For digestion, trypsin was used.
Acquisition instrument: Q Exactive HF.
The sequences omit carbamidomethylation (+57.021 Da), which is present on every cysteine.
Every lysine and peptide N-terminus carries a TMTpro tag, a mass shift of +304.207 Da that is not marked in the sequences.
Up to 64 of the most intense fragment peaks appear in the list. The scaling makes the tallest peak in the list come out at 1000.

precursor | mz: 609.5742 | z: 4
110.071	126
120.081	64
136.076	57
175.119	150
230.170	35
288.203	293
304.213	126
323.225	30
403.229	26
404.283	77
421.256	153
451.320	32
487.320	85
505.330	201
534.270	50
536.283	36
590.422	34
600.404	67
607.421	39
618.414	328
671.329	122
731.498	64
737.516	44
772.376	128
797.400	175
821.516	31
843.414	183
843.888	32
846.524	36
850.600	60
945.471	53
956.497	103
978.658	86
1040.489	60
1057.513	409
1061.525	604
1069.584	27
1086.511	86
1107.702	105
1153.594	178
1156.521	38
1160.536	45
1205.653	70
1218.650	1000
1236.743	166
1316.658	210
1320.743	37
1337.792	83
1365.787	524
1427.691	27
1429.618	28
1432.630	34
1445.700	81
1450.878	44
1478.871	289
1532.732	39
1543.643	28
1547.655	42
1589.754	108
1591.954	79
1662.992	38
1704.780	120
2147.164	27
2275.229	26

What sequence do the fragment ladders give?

Taking the precursor at m/z 609.5742 with its charge of 4+, we get a neutral mass of 2434.268 Da.

y series from the C-terminal end, starting value H2O + H+ (19.018):
y1 175.119: +156.101 = R
y2 607.421: +432.302 = K(+304.21)
y4 821.516: +214.095 = maybe D + V; order not shown
y 1153.594: +332.078 = residues not identified by this step
y 1316.658: +163.064 = Y
y 1445.700: +129.042 = E
y 1532.732: +87.032 = S
y 1589.754: +57.022 = G
y 1704.780: +115.026 = D
The last y ion falls 730.49 short of MH+, which corresponds to residues not identified by this step

b fragments, read from the N-terminus, starting with one proton (1.007):
b1 404.283: +403.276 = V with the terminal +304.21
b2 505.330: +101.047 = T
b3 618.414: +113.084 = L/I
b4 731.498: +113.084 = L/I
b5 846.524: +115.026 = D

Partial sequence: VTLLDGSEY<332.078><214.095>KR. L stands for leucine or isoleucine, which have the same mass.

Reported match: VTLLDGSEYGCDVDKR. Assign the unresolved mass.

332.078 Da is GC[Carbamidomethyl]D, whose residues add up to 332.079.
214.095 Da is VD, whose residues add up to 214.095.
The peptide's calculated mass is 2434.266 Da.

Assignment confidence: 99%
Explained peaks:
- 136.076: Y immonium
- 175.119: y(1)
- 304.213: y(2)++
- 404.283: b(1)
- 487.320: b(2)-H2O
- 505.330: b(2)
- 590.422: a(3)
- 600.404: b(3)-H2O
- 607.421: y(2)
- 618.414: b(3)
- 731.498: b(4)
- 821.516: y(4)
- 843.888: y(12)-H2O++
- 846.524: b(5)
- 1153.594: y(7)
- 1316.658: y(8)
- 1427.691: y(9)-H2O
- 1445.700: y(9)
- 1532.732: y(10)
- 1589.754: y(11)
- 1704.780: y(12)